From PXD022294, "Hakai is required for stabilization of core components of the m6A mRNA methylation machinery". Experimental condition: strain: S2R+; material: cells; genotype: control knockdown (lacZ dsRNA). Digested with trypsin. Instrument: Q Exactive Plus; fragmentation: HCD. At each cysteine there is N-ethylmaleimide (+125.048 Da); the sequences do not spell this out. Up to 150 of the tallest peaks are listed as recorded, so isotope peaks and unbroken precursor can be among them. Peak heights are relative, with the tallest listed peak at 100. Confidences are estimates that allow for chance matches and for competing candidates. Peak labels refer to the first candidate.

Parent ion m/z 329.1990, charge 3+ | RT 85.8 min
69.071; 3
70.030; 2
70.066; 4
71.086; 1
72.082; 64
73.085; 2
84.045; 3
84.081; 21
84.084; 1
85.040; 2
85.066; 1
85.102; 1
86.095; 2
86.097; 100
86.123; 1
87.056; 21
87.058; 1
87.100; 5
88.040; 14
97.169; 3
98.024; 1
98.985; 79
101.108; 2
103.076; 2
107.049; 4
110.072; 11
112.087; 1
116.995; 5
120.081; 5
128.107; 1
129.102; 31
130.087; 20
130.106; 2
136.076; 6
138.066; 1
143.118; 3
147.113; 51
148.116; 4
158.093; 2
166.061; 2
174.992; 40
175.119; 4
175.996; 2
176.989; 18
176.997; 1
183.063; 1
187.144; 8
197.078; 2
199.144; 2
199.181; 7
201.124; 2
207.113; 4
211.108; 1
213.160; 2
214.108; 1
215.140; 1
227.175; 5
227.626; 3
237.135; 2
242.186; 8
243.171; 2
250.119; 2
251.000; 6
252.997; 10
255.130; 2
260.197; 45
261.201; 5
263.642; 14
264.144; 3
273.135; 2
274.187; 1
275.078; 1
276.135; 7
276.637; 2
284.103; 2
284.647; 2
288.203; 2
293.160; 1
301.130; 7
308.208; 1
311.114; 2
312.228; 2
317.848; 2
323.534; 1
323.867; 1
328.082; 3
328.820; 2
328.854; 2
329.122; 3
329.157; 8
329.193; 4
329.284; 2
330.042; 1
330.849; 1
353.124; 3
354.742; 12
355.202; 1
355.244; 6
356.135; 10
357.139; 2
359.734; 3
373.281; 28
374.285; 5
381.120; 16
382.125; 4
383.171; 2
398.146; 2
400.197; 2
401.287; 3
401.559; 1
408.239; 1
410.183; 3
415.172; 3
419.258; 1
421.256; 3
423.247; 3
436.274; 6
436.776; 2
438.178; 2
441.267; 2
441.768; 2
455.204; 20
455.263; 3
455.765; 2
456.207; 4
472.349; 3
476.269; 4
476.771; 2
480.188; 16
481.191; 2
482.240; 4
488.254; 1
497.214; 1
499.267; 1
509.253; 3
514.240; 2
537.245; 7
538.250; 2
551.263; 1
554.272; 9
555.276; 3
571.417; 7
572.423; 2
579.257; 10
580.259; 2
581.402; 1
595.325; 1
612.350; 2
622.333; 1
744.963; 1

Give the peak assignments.
147.113 = y1 +K, 260.197 = y2 +L, 373.281 = y3 +I, 187.144 = y3++, 472.349 = y4 +V, 571.417 = y5 +V, 354.742 = y6++ +H, 436.274 = y7++ +Y, 415.172 = b3 +NYH, 514.240 = b4 +V, 129.102 = y1-H2O, 130.087 = y1-NH3, 242.186 = y2-H2O, 243.171 = y2-NH3, 398.146 = b3-NH3, 497.214 = b4-NH3, 87.056 = a1, 250.119 = a2, 199.144 = internal-VV, 199.181 = internal-IL-CO, 213.160 = internal-VI, 227.175 = internal-IL, 237.135 = internal-HV, 273.135 = internal-YH-CO, 301.130 = internal-YH, 312.228 = internal-VVI, 400.197 = internal-YHV, 499.267 = internal-YHVV, 72.082 = imm(V), 84.081 = imm(K-NH3), 86.097 = imm(L/I), 101.108 = imm(K), 110.072 = imm(H), 136.076 = imm(Y), 73.085 = imm(V) M+1, 130.106 = y1-H2O M+1, 148.116 = y1 M+1, 261.201 = y2 M+1, 355.244 = y6++ M+1, 374.285 = y3 M+1, 436.776 = y7++ M+1, 572.423 = y5 M+1

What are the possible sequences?
NYHVVILK (0.99)